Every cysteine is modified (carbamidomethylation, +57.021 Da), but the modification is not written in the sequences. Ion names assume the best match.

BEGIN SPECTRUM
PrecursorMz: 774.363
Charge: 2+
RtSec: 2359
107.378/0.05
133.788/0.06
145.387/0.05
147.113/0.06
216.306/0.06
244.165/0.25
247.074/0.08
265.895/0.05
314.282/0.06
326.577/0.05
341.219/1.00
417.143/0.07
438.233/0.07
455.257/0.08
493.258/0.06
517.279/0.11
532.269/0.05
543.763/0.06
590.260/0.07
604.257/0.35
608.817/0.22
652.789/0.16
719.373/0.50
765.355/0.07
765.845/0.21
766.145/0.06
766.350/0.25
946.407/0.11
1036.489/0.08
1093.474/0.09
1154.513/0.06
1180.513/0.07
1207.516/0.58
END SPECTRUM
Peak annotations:
mz,ion
147.113,y1 +K
244.165,y2 +P
341.219,y3 +P
455.257,y4 +N
946.407,b8
1093.474,b9 +F
1207.516,b10 +N
604.257,b10++
652.789,b11++ +P
438.233,y4-NH3
765.355,parent-H2O++
765.845,parent-NH3++
766.350,parent-NH3++ iso1
Likeliest peptide: SGRSYHEEFNPPK (90%)
Elemental formula: C68H98N20O22
Calculated mass: 1546.7165 Da
Bonds covered: 5 of 12
From protein: Adenylate kinase 2, mitochondrial (Ak2, Q9WTP6)
Protein positions: 148-160
Precursor neutral mass: 1546.711 Da
Residues whose order the peaks leave open: S1-E8

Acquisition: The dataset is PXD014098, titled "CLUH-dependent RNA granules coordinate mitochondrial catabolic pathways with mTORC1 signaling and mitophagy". Taxonomy: Mus musculus. Experimental condition: material: primary hepatocytes; genotype: liver-specific Cluh knockout. Proteins were subjected to digestion with trypsin. Fragmentation by HCD; spectra measured on Q Exactive.